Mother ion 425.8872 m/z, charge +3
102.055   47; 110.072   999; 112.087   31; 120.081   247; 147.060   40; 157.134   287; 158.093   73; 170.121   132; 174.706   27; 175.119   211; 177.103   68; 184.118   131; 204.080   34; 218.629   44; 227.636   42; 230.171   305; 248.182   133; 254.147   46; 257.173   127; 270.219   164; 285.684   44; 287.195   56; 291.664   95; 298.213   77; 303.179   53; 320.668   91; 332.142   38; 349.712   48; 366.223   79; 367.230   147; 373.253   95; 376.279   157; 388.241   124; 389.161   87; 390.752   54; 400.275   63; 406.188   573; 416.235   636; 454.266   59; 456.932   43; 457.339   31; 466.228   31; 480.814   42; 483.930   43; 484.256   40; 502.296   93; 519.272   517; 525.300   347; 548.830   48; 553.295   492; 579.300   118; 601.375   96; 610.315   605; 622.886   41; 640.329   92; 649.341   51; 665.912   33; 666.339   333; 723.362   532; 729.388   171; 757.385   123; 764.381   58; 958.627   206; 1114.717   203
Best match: (+229.16)-GEHGFIGC(+71.04)R - 99%
Molecular formula: C52[13C]4H87N16[15N]O15S | Error: +0.4 ppm | Backbone bonds with an ion: 7 of 8 | From protein: Fascin (Fscn1, Q61553) | Protein's organism: Mus musculus | Stretches of unproven order: G7-C8
Fragment matches:
102.055 → imm(E)
110.072 → imm(H)
112.087 → imm(R-NH3)
120.081 → imm(F)
158.093 → y1-NH3
175.119 → y1
230.171 → tag ion
287.195 → b1
332.142 → y2-NH3
388.241 → a2
389.161 → y3-NH3
406.188 → y3
416.235 → b2
519.272 → y4
525.300 → a3
553.295 → b3
610.315 → b4
666.339 → y5
723.362 → y6
729.388 → a5
757.385 → b5

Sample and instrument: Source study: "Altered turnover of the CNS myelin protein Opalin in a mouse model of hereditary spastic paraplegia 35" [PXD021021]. The sample was obtained from Mus musculus. The sample: material: brain myelin; mixed conditions: wild type and FA2H knockout at 6, 13 and 17 months. Digestion enzyme: trypsin. The spectra were recorded on LTQ Orbitrap Velos. Fragments with a clear isotope pattern were recalculated as singly charged ions.